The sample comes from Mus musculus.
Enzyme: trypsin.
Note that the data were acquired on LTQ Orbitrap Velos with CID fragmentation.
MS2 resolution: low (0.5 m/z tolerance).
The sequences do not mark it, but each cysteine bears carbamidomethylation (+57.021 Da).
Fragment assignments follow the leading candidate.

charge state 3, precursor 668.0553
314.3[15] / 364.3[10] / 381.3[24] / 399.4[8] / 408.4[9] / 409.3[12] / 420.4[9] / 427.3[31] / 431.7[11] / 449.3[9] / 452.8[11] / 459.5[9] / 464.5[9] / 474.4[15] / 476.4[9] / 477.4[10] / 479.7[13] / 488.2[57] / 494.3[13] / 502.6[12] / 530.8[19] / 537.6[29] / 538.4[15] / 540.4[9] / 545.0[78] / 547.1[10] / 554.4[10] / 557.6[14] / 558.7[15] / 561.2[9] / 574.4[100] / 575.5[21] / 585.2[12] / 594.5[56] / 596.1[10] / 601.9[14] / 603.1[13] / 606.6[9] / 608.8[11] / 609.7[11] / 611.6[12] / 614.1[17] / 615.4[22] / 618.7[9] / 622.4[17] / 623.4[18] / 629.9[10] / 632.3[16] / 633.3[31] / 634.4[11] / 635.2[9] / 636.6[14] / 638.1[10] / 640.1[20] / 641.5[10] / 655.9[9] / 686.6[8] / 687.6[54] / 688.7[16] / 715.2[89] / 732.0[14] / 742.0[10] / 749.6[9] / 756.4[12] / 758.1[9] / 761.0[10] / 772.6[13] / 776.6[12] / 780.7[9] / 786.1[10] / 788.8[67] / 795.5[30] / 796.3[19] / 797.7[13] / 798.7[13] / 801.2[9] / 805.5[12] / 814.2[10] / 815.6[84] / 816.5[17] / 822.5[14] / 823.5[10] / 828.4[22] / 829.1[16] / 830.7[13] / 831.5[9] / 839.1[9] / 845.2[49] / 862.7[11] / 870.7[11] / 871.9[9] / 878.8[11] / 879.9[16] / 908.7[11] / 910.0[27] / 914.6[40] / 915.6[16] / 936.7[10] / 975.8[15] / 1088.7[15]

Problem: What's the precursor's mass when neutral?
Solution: Result 2001.144 Da; calc: (m/z − 1.00728) × 3.

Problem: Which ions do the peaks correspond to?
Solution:
314.3	y2
427.3	y3
574.4	y4
687.6	y5
815.6	y6
914.6	y7
614.1	y10++
776.6	b8
452.8	b9++
488.2	b10++
1088.7	b11
545.0	b11++
594.5	b12++
715.2	b14++
788.8	b15++
845.2	b16++
409.3	y3-H2O
575.5	y4 iso1
688.7	y5 iso1
816.5	y6 iso1
915.6	y7 iso1

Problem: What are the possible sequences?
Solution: LAGQVHAVQALVQLFLER[Label:13C(6)15N(4)]
Probability correct: 0.99